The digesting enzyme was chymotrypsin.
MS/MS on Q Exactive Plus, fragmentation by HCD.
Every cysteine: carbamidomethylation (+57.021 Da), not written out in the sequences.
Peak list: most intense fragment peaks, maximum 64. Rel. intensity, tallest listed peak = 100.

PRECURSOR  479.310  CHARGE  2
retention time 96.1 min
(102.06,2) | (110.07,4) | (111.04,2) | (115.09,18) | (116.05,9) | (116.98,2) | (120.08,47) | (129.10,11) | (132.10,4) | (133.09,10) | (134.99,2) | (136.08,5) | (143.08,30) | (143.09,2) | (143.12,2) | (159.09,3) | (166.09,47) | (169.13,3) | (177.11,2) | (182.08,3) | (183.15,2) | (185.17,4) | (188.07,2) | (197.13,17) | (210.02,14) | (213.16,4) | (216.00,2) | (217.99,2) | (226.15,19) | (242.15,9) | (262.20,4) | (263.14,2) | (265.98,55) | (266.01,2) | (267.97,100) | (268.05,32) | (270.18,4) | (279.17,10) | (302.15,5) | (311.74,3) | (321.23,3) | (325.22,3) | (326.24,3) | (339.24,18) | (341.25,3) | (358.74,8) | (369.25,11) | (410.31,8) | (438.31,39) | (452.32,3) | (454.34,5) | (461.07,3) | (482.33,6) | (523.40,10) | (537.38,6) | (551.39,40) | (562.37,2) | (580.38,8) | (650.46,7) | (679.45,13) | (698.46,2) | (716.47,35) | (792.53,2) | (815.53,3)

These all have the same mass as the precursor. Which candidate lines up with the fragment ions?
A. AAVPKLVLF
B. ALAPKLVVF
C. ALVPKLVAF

The answer is AAVPKLVLF, option A. Number of matched b and y ions: 10 for A, 2 for B and 2 for C.

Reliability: 0.99
Interpreted peaks:
mz,ion
120.08,immonium F
166.09,y1
551.39,internal PKLVL
438.31,internal VPKL
716.47,y6
143.08,b2
115.09,a2
339.24,internal PKL
679.45,b7
279.17,y2
242.15,b3
358.74,y6(2+)
580.38,b6
326.24,internal LVL
325.22,internal VPK
341.25,internal KLV
815.53,y7
792.53,b8
562.37,b6-18